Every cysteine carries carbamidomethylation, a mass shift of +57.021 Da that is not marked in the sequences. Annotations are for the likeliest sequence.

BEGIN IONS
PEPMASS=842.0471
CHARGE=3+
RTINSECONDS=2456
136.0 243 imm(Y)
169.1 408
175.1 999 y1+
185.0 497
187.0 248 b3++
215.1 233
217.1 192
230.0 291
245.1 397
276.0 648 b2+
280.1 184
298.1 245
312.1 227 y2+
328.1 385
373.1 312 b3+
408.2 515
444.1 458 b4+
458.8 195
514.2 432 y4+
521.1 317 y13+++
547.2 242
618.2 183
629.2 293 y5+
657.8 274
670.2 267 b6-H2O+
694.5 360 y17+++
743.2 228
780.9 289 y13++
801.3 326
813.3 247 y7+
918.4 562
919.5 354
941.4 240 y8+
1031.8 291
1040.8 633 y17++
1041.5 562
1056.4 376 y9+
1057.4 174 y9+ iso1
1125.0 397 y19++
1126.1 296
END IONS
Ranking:
- CDPAPFYLFDEIDQALDAMHR | 99%
Modified residues: only the fixed ones
Monoisotopic mass: 2523.1199 Da
Precursor error: -0.2 ppm
Backbone bonds with an ion: 11 of 20
Observed mass: 2523.119 Da

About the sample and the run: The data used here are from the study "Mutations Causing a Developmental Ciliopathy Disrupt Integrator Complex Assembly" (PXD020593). Species listed for the study: Drosophila melanogaster and Homo sapiens. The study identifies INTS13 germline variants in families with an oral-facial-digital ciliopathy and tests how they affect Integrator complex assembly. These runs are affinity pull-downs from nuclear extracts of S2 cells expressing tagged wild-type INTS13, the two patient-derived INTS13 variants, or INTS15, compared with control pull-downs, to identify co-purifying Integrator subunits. Conditions of this sample: strain: S2. The digestion used trypsin. Acquisition instrument: Orbitrap Fusion. The fragment scans are low resolution (about ±0.5 m/z).